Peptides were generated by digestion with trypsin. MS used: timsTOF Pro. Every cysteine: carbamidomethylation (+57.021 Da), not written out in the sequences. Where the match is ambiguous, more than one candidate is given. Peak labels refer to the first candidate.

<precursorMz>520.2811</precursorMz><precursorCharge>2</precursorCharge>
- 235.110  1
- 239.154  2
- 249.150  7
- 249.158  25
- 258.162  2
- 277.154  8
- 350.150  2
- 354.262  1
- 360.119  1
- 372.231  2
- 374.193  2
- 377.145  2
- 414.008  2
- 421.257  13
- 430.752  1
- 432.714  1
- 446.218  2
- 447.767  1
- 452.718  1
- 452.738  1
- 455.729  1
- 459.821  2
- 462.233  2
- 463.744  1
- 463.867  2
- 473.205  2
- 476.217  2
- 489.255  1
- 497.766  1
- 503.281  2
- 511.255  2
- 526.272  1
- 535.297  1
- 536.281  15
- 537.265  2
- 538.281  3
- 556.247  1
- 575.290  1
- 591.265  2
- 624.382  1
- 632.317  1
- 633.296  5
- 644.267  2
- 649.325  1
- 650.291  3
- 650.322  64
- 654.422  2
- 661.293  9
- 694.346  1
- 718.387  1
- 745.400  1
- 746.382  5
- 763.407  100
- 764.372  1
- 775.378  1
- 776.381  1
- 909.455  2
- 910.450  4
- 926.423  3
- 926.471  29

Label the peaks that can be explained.
y3 421.257
y4 536.281
y5 650.322
y6 763.407
y7 926.471
b2 277.154
y5-H2O 632.317
y5-NH3 633.296
y6-H2O 745.400
y6-NH3 746.382
b3-H2O 372.231
a2 249.158
int(NDF) 377.145

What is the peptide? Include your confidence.
LYLNDFVR - 99%